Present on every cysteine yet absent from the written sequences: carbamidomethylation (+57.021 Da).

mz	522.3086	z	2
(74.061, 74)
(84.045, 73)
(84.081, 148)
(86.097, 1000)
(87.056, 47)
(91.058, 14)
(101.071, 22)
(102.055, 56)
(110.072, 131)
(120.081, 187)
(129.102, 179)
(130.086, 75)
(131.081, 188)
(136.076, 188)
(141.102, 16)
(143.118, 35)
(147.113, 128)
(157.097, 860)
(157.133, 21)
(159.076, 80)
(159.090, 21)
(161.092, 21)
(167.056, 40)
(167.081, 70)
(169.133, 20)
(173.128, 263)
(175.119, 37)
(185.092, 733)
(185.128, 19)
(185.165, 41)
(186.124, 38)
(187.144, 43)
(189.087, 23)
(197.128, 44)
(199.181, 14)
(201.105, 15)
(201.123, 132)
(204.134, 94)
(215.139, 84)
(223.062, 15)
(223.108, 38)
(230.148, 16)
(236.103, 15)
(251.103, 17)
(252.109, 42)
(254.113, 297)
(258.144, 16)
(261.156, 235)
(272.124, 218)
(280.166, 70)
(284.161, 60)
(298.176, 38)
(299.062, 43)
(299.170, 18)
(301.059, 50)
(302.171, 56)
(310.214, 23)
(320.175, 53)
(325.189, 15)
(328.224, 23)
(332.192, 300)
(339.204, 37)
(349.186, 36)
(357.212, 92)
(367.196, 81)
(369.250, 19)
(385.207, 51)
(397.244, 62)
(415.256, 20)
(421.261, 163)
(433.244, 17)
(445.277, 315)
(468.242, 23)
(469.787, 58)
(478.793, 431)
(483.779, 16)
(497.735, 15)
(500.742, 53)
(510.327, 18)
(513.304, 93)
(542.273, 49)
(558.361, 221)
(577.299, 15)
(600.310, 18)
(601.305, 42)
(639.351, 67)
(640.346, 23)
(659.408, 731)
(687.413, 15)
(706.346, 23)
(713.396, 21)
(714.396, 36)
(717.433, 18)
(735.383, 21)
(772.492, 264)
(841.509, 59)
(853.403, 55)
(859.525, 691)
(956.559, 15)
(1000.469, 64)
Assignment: SPSLTILAGGK (high)
Modifications: none
Chemical formula: C46H82N12O15
Theoretical neutral mass: 1042.6023 Da
Precursor mass error: +0.4 ppm
Matched intensity: 79%
Protein: Delta-1-pyrroline-5-carboxylate dehydrogenase, mitochondrial (ALDH4A1, P30038)
Order taken from the database: none
What each peak is: imm T at 74.061, imm K-NH3 at 84.081, imm L/I at 86.097, y1-H2O at 129.102, y1-NH3 at 130.086, y1 at 147.113, a2 at 157.097, int(LA-CO) at 157.133, b2-H2O at 167.081, int(SL-CO) at 173.128, b2 at 185.092, int(LA) at 185.128, y2-H2O at 186.124, int(LT-CO) at 187.144, int(LT-H2O) at 197.128, int(SL) at 201.123, y2 at 204.134, int(LT) at 215.139, b3-H2O at 254.113, y3 at 261.156, b3 at 272.124, int(PSL-H2O) at 280.166, int(SLT-H2O) at 284.161, int(PSL) at 298.176, int(LAGG) at 299.170, int(SLT) at 302.171, int(LTI-H2O) at 310.214, int(LTI) at 328.224, y4 at 332.192, a4 at 357.212, b4-H2O at 367.196, b4 at 385.207, int(SLTI) at 415.256, y9-H2O++ at 421.261, y5 at 445.277, b5-H2O at 468.242, y10-H2O++ at 469.787, y10++ at 478.793, parent-H2O++ at 513.304, y6 at 558.361, y7 at 659.408, y8 at 772.492, y9-H2O at 841.509, y9 at 859.525

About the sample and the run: The origin of the sample is Homo sapiens. Fragment ions were generated by HCD.